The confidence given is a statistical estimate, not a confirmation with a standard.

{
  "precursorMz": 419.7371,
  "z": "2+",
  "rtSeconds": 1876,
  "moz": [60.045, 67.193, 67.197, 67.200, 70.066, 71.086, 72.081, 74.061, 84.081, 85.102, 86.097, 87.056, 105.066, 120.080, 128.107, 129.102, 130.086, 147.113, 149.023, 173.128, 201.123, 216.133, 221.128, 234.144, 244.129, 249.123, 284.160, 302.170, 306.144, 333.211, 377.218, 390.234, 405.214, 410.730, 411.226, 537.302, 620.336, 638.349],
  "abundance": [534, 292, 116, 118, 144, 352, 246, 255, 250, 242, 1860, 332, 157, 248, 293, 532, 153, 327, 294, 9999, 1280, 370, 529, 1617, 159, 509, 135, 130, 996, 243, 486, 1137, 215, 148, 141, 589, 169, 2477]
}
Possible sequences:
  LSTFKDK 0.90
PTMs: none
Molecular formula: C38H63N9O12
Calculated mass: 837.4596 Da
Precursor error: +0.0 ppm
Intensity explained: 79%
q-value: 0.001
Protein: ATPase ASNA1 homolog (TGGT1_231190, S7WB11)
Taxon: Toxoplasma gondii
Precursor neutral mass: 837.460 Da
Peaks accounted for: 147.113: y1; 390.234: y3; 537.302: y4; 638.349: y5; 201.123: b2; 302.170: b3; 129.102: y1-H2O; 130.086: y1-NH3; 244.129: y2-H2O; 620.336: y5-H2O; 284.160: b3-H2O; 173.128: a2; 410.730: precursor-H2O^2; 411.226: precursor-NH3^2; 221.128: internal TF-CO; 249.123: internal TF; 377.218: internal TFK; 60.045: imm S; 74.061: imm T; 84.081: imm K-NH3; 86.097: imm L/I; 120.080: imm F

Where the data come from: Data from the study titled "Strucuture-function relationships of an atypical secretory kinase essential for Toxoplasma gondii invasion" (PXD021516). Species: Toxoplasma gondii GT1. RON4 immunoprecipitate run into SDS-PAGE gel, in-gel trypsin digestion, nanoLC (Easy nLC 1000, C18) on Q Exactive Plus Orbitrap. The protease used was trypsin. Acquired on Q Exactive Plus.